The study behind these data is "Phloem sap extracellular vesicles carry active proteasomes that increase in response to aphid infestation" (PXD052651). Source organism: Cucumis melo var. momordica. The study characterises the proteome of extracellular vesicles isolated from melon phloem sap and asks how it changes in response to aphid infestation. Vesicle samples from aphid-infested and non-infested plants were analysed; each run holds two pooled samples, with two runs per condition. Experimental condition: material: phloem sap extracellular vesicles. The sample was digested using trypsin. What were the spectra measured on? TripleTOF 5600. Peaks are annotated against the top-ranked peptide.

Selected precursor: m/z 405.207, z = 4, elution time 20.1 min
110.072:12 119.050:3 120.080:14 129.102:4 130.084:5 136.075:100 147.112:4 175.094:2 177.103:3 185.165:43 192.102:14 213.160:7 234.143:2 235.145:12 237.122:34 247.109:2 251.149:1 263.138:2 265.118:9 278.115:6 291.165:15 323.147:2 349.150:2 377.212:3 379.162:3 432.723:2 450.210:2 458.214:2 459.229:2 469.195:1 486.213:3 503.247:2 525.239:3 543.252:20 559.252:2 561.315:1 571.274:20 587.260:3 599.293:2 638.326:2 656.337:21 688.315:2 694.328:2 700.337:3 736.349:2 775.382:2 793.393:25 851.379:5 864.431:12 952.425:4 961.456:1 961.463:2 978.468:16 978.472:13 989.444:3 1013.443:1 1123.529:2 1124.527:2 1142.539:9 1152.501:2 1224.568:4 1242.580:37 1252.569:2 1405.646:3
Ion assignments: imm(H) = 110.072 | y1-H2O = 129.102 | y1-NH3 = 130.084 | imm(Y) = 136.075 | y1 = 147.112 | a2 = 185.165 | b2 = 213.160 | y2 = 234.143 | int(VY-CO) = 235.145 | int(YT-CO) = 237.122 | int(YT-H2O) = 247.109 | int(HL) = 251.149 | int(VY) = 263.138 | int(YT) = 265.118 | int(YN) = 278.115 | y3 = 291.165 | int(NAH) = 323.147 | int(YNA) = 349.150 | int(TYN) = 379.162 | y8++ = 432.723 | y5-H2O = 525.239 | y5 = 543.252 | y10++ = 571.274 | y6-H2O = 638.326 | y6 = 656.337 | y12-H2O++ = 694.328 | b13++ = 736.349 | y7-H2O = 775.382 | y7 = 793.393 | y8 = 864.431 | y9-NH3 = 961.456 | y9 = 978.472 | y10-H2O = 1123.529 | y11-H2O = 1224.568 | y11 = 1242.580 | y12 = 1405.646
Shortlist: {"LVYTYNAHLHDGSK": "confident"}
Mods: none
Formula: C73H108N20O22
Share of listed intensity explained: 79%
Backbone bonds with an ion: 11 of 13
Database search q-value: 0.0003